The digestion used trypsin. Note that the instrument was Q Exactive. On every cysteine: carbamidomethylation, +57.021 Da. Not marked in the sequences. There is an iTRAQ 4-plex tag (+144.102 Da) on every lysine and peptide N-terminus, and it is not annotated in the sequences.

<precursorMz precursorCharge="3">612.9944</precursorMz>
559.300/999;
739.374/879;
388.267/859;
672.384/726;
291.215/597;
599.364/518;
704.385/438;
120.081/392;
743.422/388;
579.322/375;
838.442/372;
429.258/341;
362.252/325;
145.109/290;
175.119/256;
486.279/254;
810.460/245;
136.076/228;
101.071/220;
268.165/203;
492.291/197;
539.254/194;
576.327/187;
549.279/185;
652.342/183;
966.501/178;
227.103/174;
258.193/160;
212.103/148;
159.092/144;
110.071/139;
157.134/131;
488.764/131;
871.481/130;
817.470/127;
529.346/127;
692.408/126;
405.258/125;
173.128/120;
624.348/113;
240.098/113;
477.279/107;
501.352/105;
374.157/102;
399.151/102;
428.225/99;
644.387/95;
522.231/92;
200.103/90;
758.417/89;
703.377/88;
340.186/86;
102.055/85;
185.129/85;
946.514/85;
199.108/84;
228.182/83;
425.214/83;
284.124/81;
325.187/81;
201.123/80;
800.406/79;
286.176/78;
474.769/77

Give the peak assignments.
{"immonium Q": 101.071, "immonium Y": 136.076, "intact tag": 145.109, "immonium W": 159.092, "y1+": 175.119, "b1+": 258.193, "y3+": 425.214, "y4-NH3+": 522.231, "y4+": 539.254, "b3+": 559.300, "a4+": 644.387, "y5+": 652.342, "b4+": 672.384, "y6+": 739.374, "b5+": 743.422, "y7+": 838.442, "b6+": 871.481, "y8+": 966.501}

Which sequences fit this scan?
IWDLAQQVSLNSYR (near certain)

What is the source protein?
Methylosome protein WDR77 (Wdr77, Q99J09), residues 151 to 164.

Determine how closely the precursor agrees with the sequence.
That is an error of -2.1 ppm, since the calculated m/z is 612.9957.